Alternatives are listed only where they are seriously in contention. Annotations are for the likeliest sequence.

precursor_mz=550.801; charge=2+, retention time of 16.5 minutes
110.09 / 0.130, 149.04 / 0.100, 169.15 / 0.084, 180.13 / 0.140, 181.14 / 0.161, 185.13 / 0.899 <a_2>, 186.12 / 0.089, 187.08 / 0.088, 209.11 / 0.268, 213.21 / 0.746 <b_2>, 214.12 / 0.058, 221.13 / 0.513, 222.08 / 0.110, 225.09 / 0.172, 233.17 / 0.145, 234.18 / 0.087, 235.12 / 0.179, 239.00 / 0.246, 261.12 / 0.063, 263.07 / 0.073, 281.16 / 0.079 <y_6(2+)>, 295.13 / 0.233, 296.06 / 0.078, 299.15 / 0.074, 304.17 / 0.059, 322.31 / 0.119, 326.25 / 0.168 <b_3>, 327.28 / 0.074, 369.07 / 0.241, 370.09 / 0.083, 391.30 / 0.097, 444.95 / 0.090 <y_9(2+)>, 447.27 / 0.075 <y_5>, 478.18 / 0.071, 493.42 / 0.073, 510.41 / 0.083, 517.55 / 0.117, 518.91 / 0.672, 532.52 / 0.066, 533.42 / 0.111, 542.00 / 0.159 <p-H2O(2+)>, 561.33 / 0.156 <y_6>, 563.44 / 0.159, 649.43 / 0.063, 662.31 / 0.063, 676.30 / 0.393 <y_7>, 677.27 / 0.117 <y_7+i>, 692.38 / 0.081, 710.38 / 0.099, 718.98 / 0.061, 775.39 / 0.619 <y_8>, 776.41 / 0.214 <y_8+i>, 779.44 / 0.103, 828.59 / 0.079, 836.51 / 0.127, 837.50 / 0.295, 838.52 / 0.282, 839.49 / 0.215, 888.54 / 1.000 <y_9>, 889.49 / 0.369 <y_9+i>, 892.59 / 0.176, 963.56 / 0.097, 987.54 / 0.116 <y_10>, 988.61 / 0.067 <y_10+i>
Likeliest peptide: IVIVDNGGEGK
Probability: 99%
Mods: none | Formula: C47H81N13O17 | Backbone bonds with an ion: 6 of 10 | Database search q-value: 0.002 | Protein: Band 7 protein (Ccel_1382, B8I1D8) | Order taken from the database: G7-K11

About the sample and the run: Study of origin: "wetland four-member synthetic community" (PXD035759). The sample: organism: Ruminiclostridium cellulolyticum + Desulfovibrio vulgaris + Methanospirillum hungatei + Methanosaeta concilii; strain: H10 + Hildenborough + JF-1 + GP6; material: cells (quad-culture cell pellet); medium: modified VM medium with 10 g/L cellulose. The proteins were cleaved with trypsin. Acquired on LTQ Orbitrap Elite with HCD. Fragment m/z values are accurate only to about 0.5.